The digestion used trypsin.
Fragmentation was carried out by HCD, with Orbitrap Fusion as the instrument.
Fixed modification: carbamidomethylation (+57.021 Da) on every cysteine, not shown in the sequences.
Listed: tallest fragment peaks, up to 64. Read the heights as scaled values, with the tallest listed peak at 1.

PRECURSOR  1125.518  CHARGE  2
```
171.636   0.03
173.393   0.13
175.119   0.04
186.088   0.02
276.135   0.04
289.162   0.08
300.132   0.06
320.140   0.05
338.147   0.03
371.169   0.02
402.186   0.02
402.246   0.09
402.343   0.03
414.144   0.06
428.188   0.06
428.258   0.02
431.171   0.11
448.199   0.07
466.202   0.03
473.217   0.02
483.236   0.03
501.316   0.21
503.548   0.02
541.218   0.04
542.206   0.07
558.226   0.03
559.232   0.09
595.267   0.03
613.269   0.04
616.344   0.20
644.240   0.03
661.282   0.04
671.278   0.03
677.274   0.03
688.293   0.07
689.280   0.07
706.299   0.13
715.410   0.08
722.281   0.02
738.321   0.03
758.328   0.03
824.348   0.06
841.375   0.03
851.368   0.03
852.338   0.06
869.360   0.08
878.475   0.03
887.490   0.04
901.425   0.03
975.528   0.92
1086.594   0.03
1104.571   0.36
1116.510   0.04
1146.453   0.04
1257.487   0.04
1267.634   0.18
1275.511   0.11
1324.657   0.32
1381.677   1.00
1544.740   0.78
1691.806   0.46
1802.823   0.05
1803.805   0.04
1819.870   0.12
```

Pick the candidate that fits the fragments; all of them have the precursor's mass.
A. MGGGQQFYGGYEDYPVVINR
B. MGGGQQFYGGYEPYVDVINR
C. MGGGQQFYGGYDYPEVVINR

Answer: B

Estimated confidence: 0.99
Marked peaks:
mz,ion
175.119,y1
186.088,int GQ
276.135,int QF
289.162,y2
300.132,int GGGQ
371.169,int GGQQ
402.246,y3
414.144,b5-NH3
431.171,b5
501.316,y4
541.218,b6-H2O
542.206,b6-NH3
559.232,b6
616.344,y5
688.293,b7-H2O
706.299,b7
715.410,y6
852.338,b8-NH3
869.360,b8
878.475,y7
901.425,y15-H2O(2+)
975.528,y8
1104.571,y9
1116.510,parent-H2O(2+)
1267.634,y10
1275.511,b12
1324.657,y11
1381.677,y12
1544.740,y13
1691.806,y14
1819.870,y15